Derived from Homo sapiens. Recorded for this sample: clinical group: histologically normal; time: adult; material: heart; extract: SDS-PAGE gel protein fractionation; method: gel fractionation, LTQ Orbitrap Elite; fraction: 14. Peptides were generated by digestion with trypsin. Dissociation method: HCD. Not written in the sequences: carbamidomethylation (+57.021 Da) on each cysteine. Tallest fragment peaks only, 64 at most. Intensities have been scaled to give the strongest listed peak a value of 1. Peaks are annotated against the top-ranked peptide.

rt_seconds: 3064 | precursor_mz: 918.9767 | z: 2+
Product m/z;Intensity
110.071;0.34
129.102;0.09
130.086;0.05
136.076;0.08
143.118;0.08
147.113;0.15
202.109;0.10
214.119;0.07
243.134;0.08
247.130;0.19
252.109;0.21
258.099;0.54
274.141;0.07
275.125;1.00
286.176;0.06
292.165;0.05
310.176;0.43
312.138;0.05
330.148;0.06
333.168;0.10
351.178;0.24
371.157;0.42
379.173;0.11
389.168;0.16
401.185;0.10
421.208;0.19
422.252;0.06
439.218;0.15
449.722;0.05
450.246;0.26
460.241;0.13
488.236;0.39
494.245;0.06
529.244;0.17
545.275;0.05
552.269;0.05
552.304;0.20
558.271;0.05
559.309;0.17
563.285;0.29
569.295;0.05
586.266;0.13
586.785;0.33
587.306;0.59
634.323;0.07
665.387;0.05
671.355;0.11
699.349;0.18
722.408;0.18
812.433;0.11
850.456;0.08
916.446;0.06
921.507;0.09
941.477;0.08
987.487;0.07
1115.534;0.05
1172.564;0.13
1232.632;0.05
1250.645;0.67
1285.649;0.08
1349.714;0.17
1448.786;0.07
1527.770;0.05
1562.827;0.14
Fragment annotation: [(147.113, "y1 +K"), (310.176, "y2 +Y"), (439.218, "y3 +E"), (552.304, "y4 +I"), (665.387, "y5 +I"), (722.408, "y6 +G"), (921.507, "y8 +AQ"), (1250.645, "y11 +PTM"), (1349.714, "y12 +V"), (1448.786, "y13 +V"), (1562.827, "y14 +N"), (275.125, "b2 +HH"), (389.168, "b3 +N"), (488.236, "b4 +V"), (587.306, "b5 +V"), (916.446, "b8 +PTM"), (987.487, "b9 +A"), (494.245, "b9^2"), (1115.534, "b10 +Q"), (558.271, "b10^2"), (1172.564, "b11 +G"), (586.785, "b11^2"), (1285.649, "b12 +I"), (1527.770, "b14 +IE"), (129.102, "y1-18"), (130.086, "y1-17"), (292.165, "y2-18"), (421.208, "y3-18"), (1232.632, "y11-18"), (371.157, "b3-18"), (569.295, "b5-18"), (449.722, "b8-18^2"), (634.323, "b12-18^2"), (247.130, "a2"), (460.241, "a4"), (559.309, "a5"), (214.119, "int NV"), (243.134, "int IE"), (252.109, "int HN"), (312.138, "int PTM-18"), (330.148, "int PTM"), (351.178, "int HNV"), (401.185, "int PTMA"), (450.246, "int HNVV"), (529.244, "int PTMAQ"), (586.266, "int PTMAQG"), (110.071, "imm(H)"), (136.076, "imm(Y)")]
Possible peptides:
* HHNVVPTMAQGIIEYK (prob. 0.99)
Bond coverage: 12 of 15; From protein: [Pyruvate dehydrogenase (acetyl-transferring)] kinase isozyme 4, mitochondrial (PDK4, Q16654); Position in protein: 127-142; Protein's organism: Homo sapiens; Order not shown by the fragments: P6-M8